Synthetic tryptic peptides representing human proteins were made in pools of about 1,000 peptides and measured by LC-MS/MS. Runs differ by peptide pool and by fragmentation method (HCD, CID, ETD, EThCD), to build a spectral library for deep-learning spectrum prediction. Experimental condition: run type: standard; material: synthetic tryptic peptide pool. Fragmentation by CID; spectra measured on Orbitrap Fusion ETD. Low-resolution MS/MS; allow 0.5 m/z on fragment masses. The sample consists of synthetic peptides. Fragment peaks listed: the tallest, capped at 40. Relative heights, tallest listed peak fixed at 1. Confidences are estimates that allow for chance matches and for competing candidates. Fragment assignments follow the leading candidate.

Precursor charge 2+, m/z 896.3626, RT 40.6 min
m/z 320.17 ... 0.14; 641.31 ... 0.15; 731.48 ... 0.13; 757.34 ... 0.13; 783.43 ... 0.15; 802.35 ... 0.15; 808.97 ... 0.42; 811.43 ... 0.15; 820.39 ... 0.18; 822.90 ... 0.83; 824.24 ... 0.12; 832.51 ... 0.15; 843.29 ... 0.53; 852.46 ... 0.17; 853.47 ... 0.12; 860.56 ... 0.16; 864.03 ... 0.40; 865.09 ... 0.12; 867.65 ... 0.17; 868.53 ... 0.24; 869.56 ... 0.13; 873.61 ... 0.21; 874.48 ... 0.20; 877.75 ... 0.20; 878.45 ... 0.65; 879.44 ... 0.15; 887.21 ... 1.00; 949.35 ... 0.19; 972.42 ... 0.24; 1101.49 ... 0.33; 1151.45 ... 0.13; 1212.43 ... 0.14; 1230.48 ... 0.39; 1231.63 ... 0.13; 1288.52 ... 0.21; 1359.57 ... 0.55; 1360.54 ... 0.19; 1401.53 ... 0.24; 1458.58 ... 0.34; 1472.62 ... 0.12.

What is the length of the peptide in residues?
It contains 15 residues.

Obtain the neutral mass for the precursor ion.
1790.711 Da, where the mass equals 2 times (m/z − 1.00728).

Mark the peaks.
320.17 is b3+ | 641.31 is y5+ | 802.35 is b7-H2O+ or y13++ | 820.39 is b7+ | 822.90 is b14++ | 843.29 is y7+ | 887.21 is p-H2O++ | 949.35 is b8+ | 972.42 is y8+ | 1101.49 is y9+ | 1151.45 is b10+ | 1212.43 is y10-H2O+ | 1230.48 is y10+ | 1231.63 is y10+ M+1 | 1288.52 is b11+ | 1359.57 is y11+ | 1360.54 is y11+ M+1 | 1401.53 is b12+ | 1458.58 is b13+ | 1472.62 is y12+

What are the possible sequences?
MGMIEEEESDHLGWE (0.99)

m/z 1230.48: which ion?
Ion: y10+. m/z: 1230.48. Corresponds to the last 10 residues (EEESDHLGWE), charge 1+.

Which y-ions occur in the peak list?
y5, y7, y8, y9, y10, y11 and y12.